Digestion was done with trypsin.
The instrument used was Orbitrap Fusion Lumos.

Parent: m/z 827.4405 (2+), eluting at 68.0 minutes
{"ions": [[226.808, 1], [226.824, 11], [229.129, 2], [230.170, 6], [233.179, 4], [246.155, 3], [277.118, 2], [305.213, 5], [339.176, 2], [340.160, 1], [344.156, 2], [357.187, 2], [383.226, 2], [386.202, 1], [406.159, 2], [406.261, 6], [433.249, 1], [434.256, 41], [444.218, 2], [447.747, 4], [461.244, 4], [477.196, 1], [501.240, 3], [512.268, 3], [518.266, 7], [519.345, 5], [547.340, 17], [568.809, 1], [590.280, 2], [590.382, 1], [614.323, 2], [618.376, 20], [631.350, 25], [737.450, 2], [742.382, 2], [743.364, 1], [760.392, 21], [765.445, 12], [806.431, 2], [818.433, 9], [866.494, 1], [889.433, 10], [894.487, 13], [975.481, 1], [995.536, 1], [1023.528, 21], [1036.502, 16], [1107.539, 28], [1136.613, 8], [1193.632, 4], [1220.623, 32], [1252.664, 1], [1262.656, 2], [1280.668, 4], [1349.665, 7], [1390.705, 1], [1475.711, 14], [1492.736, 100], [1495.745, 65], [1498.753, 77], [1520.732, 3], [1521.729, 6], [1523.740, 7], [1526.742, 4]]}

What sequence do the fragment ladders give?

The precursor ion at m/z 827.4405 carries charge 2+, so its neutral mass is 1652.866 Da.

Here is the y series, read from the C-terminus and starting from water plus a proton (19.018):
y2 246.155: +227.137 = a gap (could be A + R, or L/I + N, or Q + V, in either order)
y4 461.244: +215.089 = a gap (could be N + T, or Q + S, in either order)
y5 518.266: +57.022 = G
y6 631.350: +113.084 = L/I
y7 760.392: +129.042 = E
y8 889.433: +129.041 = E
y9 1036.502: +147.069 = F
y10 1107.539: +71.037 = A
y11 1220.623: +113.084 = L/I
Between the last y ion and the whole peptide (MH+): 433.25 = E with the terminal +304.21

Stepping through the b ions from the N-terminus, beginning from a proton (1.007):
b1 434.256: +433.249 = E with the terminal +304.21
b2 547.340: +113.084 = L/I
b3 618.376: +71.036 = A
b4 765.445: +147.069 = F
b5 894.487: +129.042 = E
b6 1023.528: +129.041 = E
b7 1136.613: +113.085 = L/I
b8 1193.632: +57.019 = G
b9 1280.668: +87.036 = S
Interval from the last b ion to the full peptide (MH+ less H2O): 355.20 = a gap, not read here

Across the two ladders, b 1280.668 to the complement of y 246.155: 128.06 = Q

From these steps alone: [+304.2071]-ELAFEELGSQ<gap 227.137>. I and L are not distinguished.

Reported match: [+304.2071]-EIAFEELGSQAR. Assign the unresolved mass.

AR weighs 227.138, for the gap of 227.137.
Total: 1652.869 Da calculated, 1652.866 Da from the precursor.

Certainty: near certain
Annotated peaks: y2+ 246.155, y4+ 461.244, y5+ 518.266, y6+ 631.350, y7+ 760.392, y8+ 889.433, y9+ 1036.502, y10+ 1107.539, y11+ 1220.623, b1+ 434.256, b2+ 547.340, b3+ 618.376, b4+ 765.445, b5+ 894.487, b6+ 1023.528, b7+ 1136.613, b8+ 1193.632, b9+ 1280.668, y2-NH3+ 229.129, y3-NH3+ 357.187, y4-NH3+ 444.218, y5-NH3+ 501.240, y6-NH3+ 614.323, y7-H2O+ 742.382, y7-NH3+ 743.364, b9-H2O+ 1262.656, b10-H2O+ 1390.705, a1+ 406.261, a2+ 519.345, a3+ 590.382, a4+ 737.450, a5+ 866.494, a6+ 995.536, a9+ 1252.664, precursor-H2O++ 818.433, internal-FE 277.118, internal-GSQA 344.156, internal-LGSQ 386.202, internal-FEE 406.159, internal-AFEE 477.196, whole tag 305.213